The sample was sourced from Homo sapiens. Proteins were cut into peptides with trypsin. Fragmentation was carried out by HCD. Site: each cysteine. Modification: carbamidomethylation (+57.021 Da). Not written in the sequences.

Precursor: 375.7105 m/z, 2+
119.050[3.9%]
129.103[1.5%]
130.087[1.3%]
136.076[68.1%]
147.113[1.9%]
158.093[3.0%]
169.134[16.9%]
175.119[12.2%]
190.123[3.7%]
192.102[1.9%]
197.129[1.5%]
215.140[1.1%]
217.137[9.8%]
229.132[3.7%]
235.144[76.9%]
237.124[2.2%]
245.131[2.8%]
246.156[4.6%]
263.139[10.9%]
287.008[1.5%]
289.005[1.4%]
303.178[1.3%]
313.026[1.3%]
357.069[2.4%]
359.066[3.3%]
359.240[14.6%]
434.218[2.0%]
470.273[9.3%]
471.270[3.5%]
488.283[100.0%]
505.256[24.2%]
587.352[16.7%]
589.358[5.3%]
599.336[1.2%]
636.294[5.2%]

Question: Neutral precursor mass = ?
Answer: 749.406 Da = 2 × (m/z − 1.00728).

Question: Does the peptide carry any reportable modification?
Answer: No, there is none to report.

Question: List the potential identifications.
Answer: YVEIAR [very strong, 99%]

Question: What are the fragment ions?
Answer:
y_1: 175.119
y_2: 246.156
y_3: 359.240
y_4: 488.283
y_5: 587.352
b_2: 263.139
y_1-NH3: 158.093
y_2-NH3: 229.132
y_4-H2O: 470.273
b_2-H2O: 245.131
a_2: 235.144
imm. Y: 136.076

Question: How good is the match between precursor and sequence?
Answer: Taking 375.7109 as the calculated m/z, the error equals -1.0 ppm.